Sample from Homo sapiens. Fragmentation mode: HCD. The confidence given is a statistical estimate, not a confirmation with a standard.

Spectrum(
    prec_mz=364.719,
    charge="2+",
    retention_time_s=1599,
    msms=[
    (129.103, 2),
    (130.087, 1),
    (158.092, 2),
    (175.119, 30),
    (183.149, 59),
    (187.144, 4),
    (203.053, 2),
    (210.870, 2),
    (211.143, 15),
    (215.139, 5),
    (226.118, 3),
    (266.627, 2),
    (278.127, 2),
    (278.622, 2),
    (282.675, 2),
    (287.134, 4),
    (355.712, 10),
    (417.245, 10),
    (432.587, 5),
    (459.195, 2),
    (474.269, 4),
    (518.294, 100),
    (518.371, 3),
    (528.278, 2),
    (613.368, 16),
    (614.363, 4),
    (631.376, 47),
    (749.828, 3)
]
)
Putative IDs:
1. PLTLER - favoured
2. PLTIER - outside chance
Leucine and isoleucine cannot be told apart here.
Precursor neutral mass: 727.423 Da
Fragment assignments, assuming the first: 175.119 y1 | 417.245 y3 | 518.294 y4 | 631.376 y5 | 211.143 b2 | 158.092 y1-NH3 | 287.134 y2-NH3 | 613.368 y5-H2O | 183.149 a2 | 355.712 parent-H2O++ | 187.144 int LT-CO | 215.139 int LT